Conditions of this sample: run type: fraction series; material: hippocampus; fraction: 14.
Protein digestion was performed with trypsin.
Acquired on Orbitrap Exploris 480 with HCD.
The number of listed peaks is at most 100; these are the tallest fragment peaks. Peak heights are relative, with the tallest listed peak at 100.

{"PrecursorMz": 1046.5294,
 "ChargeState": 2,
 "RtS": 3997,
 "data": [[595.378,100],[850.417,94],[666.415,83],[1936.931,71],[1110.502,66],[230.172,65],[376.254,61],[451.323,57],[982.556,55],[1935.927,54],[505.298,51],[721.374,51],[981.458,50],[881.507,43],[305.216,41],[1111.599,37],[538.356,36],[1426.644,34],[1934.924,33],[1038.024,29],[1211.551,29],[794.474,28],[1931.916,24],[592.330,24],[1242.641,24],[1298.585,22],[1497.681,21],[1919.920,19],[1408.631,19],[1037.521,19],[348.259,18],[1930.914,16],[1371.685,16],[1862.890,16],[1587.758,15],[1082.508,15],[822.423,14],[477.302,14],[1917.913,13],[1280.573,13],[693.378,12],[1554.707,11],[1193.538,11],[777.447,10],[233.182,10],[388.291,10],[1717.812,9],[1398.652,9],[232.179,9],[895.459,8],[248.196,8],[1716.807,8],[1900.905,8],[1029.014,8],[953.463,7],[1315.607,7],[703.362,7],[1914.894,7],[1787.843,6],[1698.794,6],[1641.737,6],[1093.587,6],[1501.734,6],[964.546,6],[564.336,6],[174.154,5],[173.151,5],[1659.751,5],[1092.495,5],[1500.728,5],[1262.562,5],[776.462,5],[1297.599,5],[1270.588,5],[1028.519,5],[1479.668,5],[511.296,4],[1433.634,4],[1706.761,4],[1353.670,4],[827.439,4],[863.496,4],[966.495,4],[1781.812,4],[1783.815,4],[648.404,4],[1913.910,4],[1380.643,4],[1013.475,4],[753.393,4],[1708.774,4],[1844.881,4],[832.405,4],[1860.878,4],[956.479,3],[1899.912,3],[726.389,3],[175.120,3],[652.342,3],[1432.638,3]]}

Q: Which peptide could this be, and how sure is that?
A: [+304.2071]-AESEEMETSQAGSK[+304.2071]
Probability: 99%

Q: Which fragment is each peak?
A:
y(1) 451.323
y(2) 538.356
y(3) 595.378
y(4) 666.415
y(5) 794.474
y(6) 881.507
y(7) 982.556
y(8) 1111.599
y(9) 1242.641
y(10) 1371.685
y(11) 1500.728
y(12) 1587.758
y(13) 1716.807
b(1) 376.254
b(2) 505.298
b(3) 592.330
b(4) 721.374
b(5) 850.417
b(6) 981.458
b(7) 1110.502
b(8) 1211.551
b(9) 1298.585
b(10) 1426.644
b(11) 1497.681
b(12) 1554.707
b(13) 1641.737
y(4)-H2O 648.404
y(5)-H2O 776.462
y(5)-NH3 777.447
y(6)-H2O 863.496
y(7)-H2O 964.546
y(8)-H2O 1093.587
y(10)-H2O 1353.670
y(13)-H2O 1698.794
b(4)-H2O 703.362
b(5)-H2O 832.405
b(7)-H2O 1092.495
b(8)-H2O 1193.538
b(9)-H2O 1280.573
b(10)-H2O 1408.631
b(11)-H2O 1479.668
a(1) 348.259
a(2) 477.302
a(3) 564.336
a(4) 693.378
a(5) 822.423
a(6) 953.463
a(7) 1082.508
a(9) 1270.588
a(10) 1398.652
precursor-H2O 2+ 1037.521
precursor-NH3 2+ 1038.024
cleaved tag 305.216
y(11) iso1 1501.734
y(13) iso1 1717.812

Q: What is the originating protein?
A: Heat shock 70 kDa protein 4 (Hspa4, Q61316), residues 546 to 559.

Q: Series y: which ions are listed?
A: y1, y2, y3, y4, y5, y6, y7, y8, y9, y10, y11, y12 and y13.